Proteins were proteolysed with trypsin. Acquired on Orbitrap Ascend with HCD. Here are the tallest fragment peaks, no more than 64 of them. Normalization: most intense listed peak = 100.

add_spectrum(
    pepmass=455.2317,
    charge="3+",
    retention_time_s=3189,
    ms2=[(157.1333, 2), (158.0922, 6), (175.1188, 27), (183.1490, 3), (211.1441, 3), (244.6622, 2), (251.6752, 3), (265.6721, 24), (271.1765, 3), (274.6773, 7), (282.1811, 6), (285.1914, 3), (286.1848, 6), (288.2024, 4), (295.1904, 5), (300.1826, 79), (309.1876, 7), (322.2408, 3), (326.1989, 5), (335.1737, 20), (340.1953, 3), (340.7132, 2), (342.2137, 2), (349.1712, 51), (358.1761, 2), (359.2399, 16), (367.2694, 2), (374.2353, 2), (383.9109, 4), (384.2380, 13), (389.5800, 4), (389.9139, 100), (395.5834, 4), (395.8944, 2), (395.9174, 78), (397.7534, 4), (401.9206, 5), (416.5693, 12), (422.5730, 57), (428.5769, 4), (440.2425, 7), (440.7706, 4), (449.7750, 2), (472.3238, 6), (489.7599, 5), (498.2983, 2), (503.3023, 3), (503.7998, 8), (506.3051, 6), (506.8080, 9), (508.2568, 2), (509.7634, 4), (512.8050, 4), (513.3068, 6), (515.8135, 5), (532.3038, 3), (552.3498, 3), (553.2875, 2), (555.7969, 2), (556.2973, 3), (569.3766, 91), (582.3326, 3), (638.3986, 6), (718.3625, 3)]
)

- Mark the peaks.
  175.12 -> y1 +R, 288.20 -> y2 +I, 359.24 -> y3 +A, 472.32 -> y4 +L, 569.38 -> y5 +P, 285.19 -> y5²⁺, 158.09 -> y1-NH3, 271.18 -> y2-NH3, 342.21 -> y3-NH3, 552.35 -> y5-NH3, 638.40 -> y6-H3PO4, 718.36 -> y6-H2O, 397.75 -> y7-H3PO4²⁺, 265.67 -> b2-H3PO4²⁺, 349.17 -> b3-H3PO4²⁺, 489.76 -> b6-H3PO4²⁺, 422.57 -> precursor-H3PO4³⁺, 282.18 -> internal-PLA

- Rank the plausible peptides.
  1. [+304.2071]-S[+79.9663]RS[+79.9663]PLAIR	99%